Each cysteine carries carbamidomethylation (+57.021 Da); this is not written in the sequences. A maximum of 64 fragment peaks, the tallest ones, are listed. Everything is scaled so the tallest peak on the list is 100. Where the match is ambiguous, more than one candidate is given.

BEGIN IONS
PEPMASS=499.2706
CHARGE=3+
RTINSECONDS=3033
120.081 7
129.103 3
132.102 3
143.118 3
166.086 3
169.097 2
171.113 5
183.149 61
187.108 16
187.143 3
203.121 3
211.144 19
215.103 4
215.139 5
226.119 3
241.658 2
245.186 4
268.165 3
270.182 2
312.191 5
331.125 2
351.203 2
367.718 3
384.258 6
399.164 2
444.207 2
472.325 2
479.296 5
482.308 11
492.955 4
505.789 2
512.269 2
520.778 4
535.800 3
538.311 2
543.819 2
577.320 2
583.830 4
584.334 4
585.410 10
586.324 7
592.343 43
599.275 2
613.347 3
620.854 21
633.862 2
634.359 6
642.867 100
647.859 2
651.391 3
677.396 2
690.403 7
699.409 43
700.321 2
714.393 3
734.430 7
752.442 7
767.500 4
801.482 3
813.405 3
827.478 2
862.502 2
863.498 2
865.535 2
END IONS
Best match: DSQLPQLTMPLPR
Assignment confidence: 0.45
Competing matches: anything else, probability 0.55
Neutral mass: 1494.790 Da
Interpreted peaks: 241.658 y4++, 331.125 b3, 444.207 b4, 482.308 y4, 613.347 y5, 714.393 y6, 827.478 y7

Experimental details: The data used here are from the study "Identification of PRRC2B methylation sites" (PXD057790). Source organism: Homo sapiens. The study asks whether arginines in the RG-rich regions of the human RNA-binding protein PRRC2B are methylated. HA-tagged PRRC2B was immunoprecipitated from transfected HEK 293T cells, digested with chymotrypsin and analysed by LC-MS/MS to map methylated arginines. Anti-HA immunoprecipitation from HEK 293T cells; S-trap digestion with chymotrypsin, reduction and alkylation, Oasis HLB cleanup; nanoAcquity nanoLC on Q Exactive Plus, DDA Top10; Proteome Discoverer search for arginine methylation. Conditions of this sample: strain: HEK 293T; extract: chymotrypsin digest. Digestion was done with chymotrypsin. Fragmentation was carried out by HCD.